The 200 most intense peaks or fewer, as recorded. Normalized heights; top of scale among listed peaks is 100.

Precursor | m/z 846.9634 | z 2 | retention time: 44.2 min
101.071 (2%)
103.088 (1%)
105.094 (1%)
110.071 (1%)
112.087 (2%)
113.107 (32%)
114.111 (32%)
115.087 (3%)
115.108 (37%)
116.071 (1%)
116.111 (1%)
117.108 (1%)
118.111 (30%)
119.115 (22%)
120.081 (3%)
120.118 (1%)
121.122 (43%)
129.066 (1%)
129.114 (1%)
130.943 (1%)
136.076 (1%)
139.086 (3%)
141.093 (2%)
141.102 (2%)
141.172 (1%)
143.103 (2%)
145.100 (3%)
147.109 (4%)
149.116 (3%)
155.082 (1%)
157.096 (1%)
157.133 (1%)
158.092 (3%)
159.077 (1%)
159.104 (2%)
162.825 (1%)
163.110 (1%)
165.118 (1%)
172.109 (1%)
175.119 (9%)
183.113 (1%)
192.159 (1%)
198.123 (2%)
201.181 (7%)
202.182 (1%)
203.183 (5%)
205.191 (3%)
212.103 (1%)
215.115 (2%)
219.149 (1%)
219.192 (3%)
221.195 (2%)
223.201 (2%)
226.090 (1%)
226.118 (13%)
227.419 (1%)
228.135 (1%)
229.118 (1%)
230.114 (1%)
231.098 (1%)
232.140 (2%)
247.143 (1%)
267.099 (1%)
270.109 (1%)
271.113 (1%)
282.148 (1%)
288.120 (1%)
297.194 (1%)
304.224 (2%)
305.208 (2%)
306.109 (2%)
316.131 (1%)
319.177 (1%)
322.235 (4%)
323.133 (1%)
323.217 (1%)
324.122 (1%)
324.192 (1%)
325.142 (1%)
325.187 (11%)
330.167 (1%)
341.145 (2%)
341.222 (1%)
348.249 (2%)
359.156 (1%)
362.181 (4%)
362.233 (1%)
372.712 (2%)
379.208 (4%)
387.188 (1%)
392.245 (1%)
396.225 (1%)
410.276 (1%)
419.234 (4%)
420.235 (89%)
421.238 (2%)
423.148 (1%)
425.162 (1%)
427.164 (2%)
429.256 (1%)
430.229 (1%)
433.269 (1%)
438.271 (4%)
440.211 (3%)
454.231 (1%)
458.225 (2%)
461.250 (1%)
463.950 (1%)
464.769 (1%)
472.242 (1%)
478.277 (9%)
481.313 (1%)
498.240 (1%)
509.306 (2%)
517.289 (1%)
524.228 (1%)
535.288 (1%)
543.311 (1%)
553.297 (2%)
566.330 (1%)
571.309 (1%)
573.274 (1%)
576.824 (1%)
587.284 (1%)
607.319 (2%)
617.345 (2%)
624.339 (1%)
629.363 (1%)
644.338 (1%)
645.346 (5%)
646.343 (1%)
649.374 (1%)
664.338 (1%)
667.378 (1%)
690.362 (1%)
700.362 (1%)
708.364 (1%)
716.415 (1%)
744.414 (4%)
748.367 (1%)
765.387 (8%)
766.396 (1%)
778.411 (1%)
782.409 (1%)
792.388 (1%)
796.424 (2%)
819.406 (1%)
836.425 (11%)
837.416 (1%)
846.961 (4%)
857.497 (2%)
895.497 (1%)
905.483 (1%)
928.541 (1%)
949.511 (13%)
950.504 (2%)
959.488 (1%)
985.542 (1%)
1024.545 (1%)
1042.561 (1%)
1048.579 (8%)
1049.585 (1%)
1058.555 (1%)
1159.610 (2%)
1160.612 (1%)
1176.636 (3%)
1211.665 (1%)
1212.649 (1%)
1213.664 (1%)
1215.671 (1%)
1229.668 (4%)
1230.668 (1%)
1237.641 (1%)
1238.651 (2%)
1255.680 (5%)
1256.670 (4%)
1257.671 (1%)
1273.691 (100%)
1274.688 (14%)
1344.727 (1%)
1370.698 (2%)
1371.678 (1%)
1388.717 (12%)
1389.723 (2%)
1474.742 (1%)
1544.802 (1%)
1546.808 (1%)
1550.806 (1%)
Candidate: (itraq8)-DPQVLAGTEVFGR
ID confidence: near certain
Alternatives: none
Chemical formula: C68[13C]7H121N20[15N]O23 | Calculated mass: 1691.9149 Da | Error: -1.6 ppm | Intensity explained: 77% | Cleavages seen: 12 of 12 | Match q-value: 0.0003 | Neutral mass: 1691.912 Da | Order not shown by the fragments: none
Assigned peaks:
101.071	imm(Q)
112.087	imm(R-NH3)
113.107	reporter
114.111	reporter
115.108	reporter
116.111	reporter
117.108	reporter
118.111	reporter
119.115	reporter
120.118	reporter
121.122	reporter
129.066	internal AG
129.114	imm(R)
158.092	y1-NH3
159.077	internal GT
175.119	y1
198.123	internal PQ-CO
212.103	internal AGT-H2O
215.115	y2-NH3
219.149	internal VF-CO
226.118	internal PQ
228.135	internal QV
229.118	internal EV
230.114	internal AGT
231.098	internal TE
232.140	y2
247.143	internal VF
270.109	internal GTE-H2O
288.120	internal GTE
325.187	internal PQV
330.167	internal TEV
359.156	internal AGTE
362.181	y3-NH3
379.208	y3
387.188	internal GTEV
392.245	a1
420.235	b1
421.238	b1 M+1
438.271	internal PQVL
461.250	y4-NH3
478.277	y4
509.306	internal PQVLA
517.289	b2
566.330	internal PQVLAG
607.319	y5
645.346	b3
690.362	y6-H2O
708.364	y6
744.414	b4
748.367	y7-NH3
765.387	y7
766.396	y7 M+1
819.406	y8-NH3
836.425	y8
846.961	prec 2+
857.497	b5
928.541	b6
949.511	y9
1048.579	y10
1049.585	y10 M+1
1159.610	y11-NH3
1160.612	y11-NH3 M+1
1176.636	y11
1255.680	y12-H2O
1273.691	y12
1274.688	y12 M+1

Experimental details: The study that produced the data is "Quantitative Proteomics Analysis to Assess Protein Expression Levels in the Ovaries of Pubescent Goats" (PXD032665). The specimen is from Capra hircus. Recorded for this sample: strain: Anhui white goat; material: ovary; itraq mix: prepubertal and pubertal ovaries. Proteins were cut into peptides with trypsin. The instrument was Q Exactive HF.